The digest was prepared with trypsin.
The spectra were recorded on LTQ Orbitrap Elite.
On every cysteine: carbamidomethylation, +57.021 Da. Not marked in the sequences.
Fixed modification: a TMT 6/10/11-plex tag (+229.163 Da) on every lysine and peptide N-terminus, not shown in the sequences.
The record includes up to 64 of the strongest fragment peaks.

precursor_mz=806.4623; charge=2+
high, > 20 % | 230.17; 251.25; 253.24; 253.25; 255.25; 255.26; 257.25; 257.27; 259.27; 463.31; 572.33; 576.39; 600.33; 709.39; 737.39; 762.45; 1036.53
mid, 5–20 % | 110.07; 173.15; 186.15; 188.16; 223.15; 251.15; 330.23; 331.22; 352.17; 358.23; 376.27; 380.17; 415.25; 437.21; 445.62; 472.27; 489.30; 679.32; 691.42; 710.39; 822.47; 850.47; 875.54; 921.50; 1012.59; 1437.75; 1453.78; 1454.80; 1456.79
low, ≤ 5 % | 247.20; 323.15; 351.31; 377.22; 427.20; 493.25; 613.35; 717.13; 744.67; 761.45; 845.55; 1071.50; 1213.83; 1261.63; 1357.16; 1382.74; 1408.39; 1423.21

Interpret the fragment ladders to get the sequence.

The 2+ precursor at m/z 806.4623 corresponds to a neutral mass of 1610.910 Da.

y-ion ladder, read starting at the C-terminus, from H2O plus a proton (19.018):
y1 376.27: +357.25 = K(+229.16)
y2 463.31: +87.04 = S
y3 576.39: +113.08 = L/I
y4 691.42: +115.03 = D
y5 762.45: +71.03 = A
y6 875.54: +113.09 = L/I
y7 1012.59: +137.05 = H
Last y ion to MH+: 599.33 = a gap of unknown composition

b ions read from the N-terminal end; the starting point is a proton (1.007):
b1 358.23: +357.22 = Q with the terminal +229.16
b2 415.25: +57.02 = G
b3 472.27: +57.02 = G
b4 600.33: +128.06 = Q
b5 737.39: +137.06 = H
b6 850.47: +113.08 = L/I
b7 921.50: +71.03 = A
b8 1036.53: +115.03 = D
End of the b ladder to MH+ - H2O: 557.38 = a gap of unknown composition

The matched peptide reads QGGQHIADISK and has a calculated mass of 1610.915 Da. Caveat: nothing in these steps tells L from I.

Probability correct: 99%
Fragment assignments: 376.27 y1 | 463.31 y2 | 576.39 y3 | 691.42 y4 | 762.45 y5 | 875.54 y6 | 1012.59 y7 | 358.23 b1 | 415.25 b2 | 472.27 b3 | 600.33 b4 | 737.39 b5 | 850.47 b6 | 921.50 b7 | 1036.53 b8 | 330.23 a1 | 572.33 a4 | 709.39 a5 | 822.47 a6 | 323.15 internal GQH | 380.17 internal GGQH | 437.21 internal HIAD | 110.07 imm. H | 230.17 intact tag